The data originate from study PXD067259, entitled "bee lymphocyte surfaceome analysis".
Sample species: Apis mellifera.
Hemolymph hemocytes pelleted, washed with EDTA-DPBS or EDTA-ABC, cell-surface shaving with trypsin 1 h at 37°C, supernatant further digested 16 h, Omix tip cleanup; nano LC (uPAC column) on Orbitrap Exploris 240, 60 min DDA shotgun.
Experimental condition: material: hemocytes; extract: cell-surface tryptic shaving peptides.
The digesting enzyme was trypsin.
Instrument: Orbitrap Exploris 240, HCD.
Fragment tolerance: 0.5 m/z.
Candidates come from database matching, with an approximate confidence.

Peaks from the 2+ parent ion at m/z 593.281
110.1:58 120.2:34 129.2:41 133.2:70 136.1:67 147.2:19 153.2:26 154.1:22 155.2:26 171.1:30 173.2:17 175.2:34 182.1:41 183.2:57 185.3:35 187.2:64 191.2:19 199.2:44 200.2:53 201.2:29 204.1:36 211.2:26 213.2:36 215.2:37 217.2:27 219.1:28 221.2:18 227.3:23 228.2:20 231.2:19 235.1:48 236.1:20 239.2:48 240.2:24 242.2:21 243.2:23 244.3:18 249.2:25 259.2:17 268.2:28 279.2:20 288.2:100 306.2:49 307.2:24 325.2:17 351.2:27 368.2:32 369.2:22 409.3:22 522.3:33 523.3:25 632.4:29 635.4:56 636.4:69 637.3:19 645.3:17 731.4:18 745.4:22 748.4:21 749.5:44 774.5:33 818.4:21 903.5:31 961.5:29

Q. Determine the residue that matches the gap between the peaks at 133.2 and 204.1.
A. Observed difference: 70.9. Matching residue: alanine (A). Residue mass: 71.0.

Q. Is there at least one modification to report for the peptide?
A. Yes, specifically oxidation on M9.

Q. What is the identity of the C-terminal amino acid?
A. Asparagine, symbol N.

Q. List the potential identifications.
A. HTEPGILSM(ox)AN, probability 0.99

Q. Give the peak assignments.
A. 133.2 = y1; 204.1 = y2; 351.2 = y3; 818.4 = y8; 239.2 = b2; 368.2 = b3; 522.3 = b5; 635.4 = b6; 748.4 = b7; 221.2 = b2-H2O; 211.2 = a2

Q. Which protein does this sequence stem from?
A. Peptidyl-prolyl cis-trans isomerase (409890, A0A7M7R6M6), residues 137 to 147.